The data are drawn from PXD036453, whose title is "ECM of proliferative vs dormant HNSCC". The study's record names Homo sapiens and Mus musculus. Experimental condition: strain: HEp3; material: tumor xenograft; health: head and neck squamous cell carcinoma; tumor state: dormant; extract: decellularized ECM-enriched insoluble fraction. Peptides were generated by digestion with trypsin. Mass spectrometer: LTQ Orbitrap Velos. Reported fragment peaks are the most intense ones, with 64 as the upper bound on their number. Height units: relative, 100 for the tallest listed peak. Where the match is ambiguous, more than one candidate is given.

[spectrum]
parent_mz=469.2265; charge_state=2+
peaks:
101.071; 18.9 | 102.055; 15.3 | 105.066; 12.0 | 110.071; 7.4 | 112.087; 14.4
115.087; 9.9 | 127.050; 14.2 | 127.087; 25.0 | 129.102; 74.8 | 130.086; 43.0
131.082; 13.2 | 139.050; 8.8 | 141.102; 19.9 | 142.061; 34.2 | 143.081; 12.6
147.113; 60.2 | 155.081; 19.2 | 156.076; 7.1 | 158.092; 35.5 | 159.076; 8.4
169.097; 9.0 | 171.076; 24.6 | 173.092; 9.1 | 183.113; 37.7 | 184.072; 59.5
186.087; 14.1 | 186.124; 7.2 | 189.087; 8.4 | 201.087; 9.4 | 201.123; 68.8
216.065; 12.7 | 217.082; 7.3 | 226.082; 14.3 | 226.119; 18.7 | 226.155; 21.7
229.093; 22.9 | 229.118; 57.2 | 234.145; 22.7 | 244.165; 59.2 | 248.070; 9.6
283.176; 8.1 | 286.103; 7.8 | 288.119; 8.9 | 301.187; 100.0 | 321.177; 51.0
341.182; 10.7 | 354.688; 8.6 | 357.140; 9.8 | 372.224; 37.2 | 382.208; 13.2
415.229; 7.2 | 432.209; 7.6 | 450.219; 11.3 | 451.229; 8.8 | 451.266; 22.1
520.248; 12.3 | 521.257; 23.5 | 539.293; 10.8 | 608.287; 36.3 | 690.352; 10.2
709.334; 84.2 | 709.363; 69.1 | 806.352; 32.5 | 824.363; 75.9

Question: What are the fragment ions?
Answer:
- Imm-E, 102.055
- y1-H2O, 129.102
- y1-NH3, 130.086
- y1, 147.113
- a2, 201.123
- b2, 229.118
- y2, 234.145
- SAE internal, 288.119
- y3, 321.177
- y4-H2O, 432.209
- y4, 450.219
- y5, 521.257
- y6, 608.287
- y7, 709.334
- y8-H2O, 806.352
- y8, 824.363

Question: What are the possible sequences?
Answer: IDTSAESSK (confident)

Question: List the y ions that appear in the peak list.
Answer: y1, y2, y3, y4, y5, y6, y7 and y8.

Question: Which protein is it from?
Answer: Titin (Ttn, A2ASS6, Mus musculus), residues 20041 to 20049.